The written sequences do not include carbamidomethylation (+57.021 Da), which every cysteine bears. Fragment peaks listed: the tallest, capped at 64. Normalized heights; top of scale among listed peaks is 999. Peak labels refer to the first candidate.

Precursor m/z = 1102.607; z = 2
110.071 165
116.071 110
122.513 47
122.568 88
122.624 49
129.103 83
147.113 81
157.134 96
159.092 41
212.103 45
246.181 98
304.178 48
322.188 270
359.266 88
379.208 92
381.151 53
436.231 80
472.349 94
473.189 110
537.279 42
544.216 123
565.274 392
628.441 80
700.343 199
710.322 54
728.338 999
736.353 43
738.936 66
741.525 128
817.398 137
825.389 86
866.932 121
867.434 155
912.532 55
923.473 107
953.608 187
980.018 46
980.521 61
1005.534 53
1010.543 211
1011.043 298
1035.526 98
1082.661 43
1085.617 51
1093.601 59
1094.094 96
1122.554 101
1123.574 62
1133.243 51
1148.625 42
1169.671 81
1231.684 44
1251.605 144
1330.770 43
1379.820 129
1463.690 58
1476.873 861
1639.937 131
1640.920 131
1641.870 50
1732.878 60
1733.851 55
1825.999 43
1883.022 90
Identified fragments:
- y1, 147.113
- y2, 246.181
- y3, 359.266
- y4, 472.349
- y6, 628.441
- y7, 741.525
- y9, 953.608
- y11, 1169.671
- y13, 1379.820
- y14, 1476.873
- y14^2, 738.936
- y15, 1639.937
- y17, 1825.999
- y18, 1883.022
- y19^2, 1010.543
- b3, 322.188
- b4, 379.208
- b5, 436.231
- b6, 565.274
- b7, 728.338
- b8, 825.389
- b10, 1035.526
- b11, 1122.554
- b12, 1251.605
- b14, 1463.690
- b16^2, 817.398
- b17^2, 866.932
- b18^2, 923.473
- b19^2, 980.018
- y1-18, 129.103
- b3-18, 304.178
- b7-18, 710.322
- a2, 157.134
- a6, 537.279
- a7, 700.343
- p-18^2, 1093.601
- p-17^2, 1094.094
- internal HGGE, 381.151
- Imm-H, 110.071
- b17^2+i, 867.434
- b19^2+i, 980.521
- y19^2+i, 1011.043
Candidate: ALHGGEYPPLSEPDIGVLLVK
Assignment confidence: 0.99
PTMs: none
Formula: C102H162N24O30
Calculated monoisotopic mass: 2203.1889 Da
Intensity explained: 82%
Cleavages seen: 17 of 20
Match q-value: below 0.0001
Measured neutral mass: 2203.199 Da
Order not shown by the fragments: A1-L2, P9-L10, P13-D14

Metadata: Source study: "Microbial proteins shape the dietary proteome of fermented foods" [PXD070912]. Sample conditions: material: tempeh; extract: SDS lysate, S-Trap tryptic peptides. Proteins were digested with trypsin. Spectra from Orbitrap Exploris 480, fragmentation method HCD.